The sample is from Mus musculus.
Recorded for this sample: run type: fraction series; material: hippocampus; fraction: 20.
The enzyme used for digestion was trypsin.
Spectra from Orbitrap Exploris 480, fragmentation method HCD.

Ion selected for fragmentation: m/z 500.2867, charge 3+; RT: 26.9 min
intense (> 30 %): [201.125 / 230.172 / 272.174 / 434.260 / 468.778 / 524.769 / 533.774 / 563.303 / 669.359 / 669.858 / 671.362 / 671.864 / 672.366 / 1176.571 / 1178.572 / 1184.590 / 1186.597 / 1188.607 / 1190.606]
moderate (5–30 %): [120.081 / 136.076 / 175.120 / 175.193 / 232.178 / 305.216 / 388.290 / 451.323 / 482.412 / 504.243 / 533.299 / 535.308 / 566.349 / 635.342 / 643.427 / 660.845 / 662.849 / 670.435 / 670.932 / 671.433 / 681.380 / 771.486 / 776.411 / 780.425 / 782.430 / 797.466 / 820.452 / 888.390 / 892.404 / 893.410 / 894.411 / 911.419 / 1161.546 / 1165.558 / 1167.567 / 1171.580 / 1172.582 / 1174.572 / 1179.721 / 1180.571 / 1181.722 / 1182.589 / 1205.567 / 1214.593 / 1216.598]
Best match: [TMTpro]-EEVRDDK[TMTpro] (almost certain, 98%)
PTMs: a TMTpro tag on the N-terminus and a TMTpro tag on K7 | Elemental formula: C51[13C]14H109N13[15N]4O22 | Calculated mass: 1497.8284 Da | Mass error: +6.6 ppm | Explained intensity: 19% | Bond coverage: 5 of 6 | From protein: Liprin-alpha 1 (Ppfia1, B8QI33) | Location: 761-767 | Stretches of unproven order: V3-R4
Identified fragments: 305.216 [cleaved tag], 434.260 [b1], 451.323 [y1], 468.778 [y5²⁺], 524.769 [b6²⁺], 533.299 [y6²⁺], 535.308 [a2], 563.303 [b2], 566.349 [y2], 681.380 [y3], 820.452 [y4-NH3]